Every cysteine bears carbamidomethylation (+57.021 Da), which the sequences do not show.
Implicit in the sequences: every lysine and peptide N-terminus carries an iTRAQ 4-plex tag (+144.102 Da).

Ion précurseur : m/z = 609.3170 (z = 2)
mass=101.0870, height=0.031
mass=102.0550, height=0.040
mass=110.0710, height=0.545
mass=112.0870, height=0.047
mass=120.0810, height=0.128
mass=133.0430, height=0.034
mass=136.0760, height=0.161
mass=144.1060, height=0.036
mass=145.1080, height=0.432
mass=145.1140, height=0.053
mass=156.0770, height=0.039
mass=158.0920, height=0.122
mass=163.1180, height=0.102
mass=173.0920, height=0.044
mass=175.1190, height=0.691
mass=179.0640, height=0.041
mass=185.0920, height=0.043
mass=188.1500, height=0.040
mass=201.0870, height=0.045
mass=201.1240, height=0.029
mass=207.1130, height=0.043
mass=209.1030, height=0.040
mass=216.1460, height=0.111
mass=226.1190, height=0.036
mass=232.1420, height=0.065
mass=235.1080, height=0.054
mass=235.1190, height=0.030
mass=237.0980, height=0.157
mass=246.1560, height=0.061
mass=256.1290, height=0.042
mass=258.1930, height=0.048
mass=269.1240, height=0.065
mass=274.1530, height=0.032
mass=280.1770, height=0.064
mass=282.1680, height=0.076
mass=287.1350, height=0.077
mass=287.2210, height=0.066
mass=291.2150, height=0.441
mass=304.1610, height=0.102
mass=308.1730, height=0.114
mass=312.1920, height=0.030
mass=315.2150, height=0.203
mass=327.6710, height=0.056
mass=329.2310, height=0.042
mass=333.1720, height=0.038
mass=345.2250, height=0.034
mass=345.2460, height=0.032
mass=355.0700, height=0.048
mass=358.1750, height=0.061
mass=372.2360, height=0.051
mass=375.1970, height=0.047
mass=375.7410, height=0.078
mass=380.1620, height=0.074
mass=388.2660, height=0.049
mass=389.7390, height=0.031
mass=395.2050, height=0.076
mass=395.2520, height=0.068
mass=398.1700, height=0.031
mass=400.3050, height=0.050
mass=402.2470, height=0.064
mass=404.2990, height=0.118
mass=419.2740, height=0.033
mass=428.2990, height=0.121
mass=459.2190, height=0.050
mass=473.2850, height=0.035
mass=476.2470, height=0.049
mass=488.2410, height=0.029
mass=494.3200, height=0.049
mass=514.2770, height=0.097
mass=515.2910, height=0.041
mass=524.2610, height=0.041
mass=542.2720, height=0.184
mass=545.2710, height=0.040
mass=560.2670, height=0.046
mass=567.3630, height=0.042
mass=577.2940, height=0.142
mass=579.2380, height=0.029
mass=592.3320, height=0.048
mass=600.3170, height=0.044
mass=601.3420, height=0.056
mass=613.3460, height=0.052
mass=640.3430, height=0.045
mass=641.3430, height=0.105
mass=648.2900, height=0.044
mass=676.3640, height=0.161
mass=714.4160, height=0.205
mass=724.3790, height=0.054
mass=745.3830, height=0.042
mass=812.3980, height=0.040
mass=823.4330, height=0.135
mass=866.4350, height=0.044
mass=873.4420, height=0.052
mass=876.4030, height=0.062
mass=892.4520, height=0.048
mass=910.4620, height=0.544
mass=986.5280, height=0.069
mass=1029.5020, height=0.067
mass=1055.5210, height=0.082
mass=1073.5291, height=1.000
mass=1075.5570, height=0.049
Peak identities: y1 at 175.1190, y8 at 910.4620, tag ion at 145.1080, b3 at 542.2720, imm. Y at 136.0760, y6 at 676.3640, y5 at 577.2940, y7 at 823.4330, imm. F at 120.0810, y1-17 at 158.0920, b1 at 308.1730, b4 at 641.3430, y2 at 304.1610, a3 at 514.2770, y2-17 at 287.1350, b2 at 395.2050, a1 at 280.1770, y3-17 at 358.1750, b5-18 at 724.3790, a4 at 613.3460, y4-17 at 459.2190, y4 at 476.2470, y8-18 at 892.4520, imm. R-17 at 112.0870, y3 at 375.1970, y5-17 at 560.2670, precursor-18^2 at 600.3170, b3-18 at 524.2610, imm. E at 102.0550
Call: YSFVTTAER [very high]
Mods: only the fixed ones
Molecular formula: C52[13C]3H84N13[15N]O17
Calculated monoisotopic mass: 1216.6210 Da
Mass error: -1.3 ppm
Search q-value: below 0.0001
Precursor neutral mass: 1216.619 Da
Order taken from the database: none

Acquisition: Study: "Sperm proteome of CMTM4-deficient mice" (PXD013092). Organism: Mus musculus. Experimental condition: material: sperm; itraq mix: Cmtm4 knockout and wild type. Protein digestion was performed with trypsin. Data acquired on Q Exactive.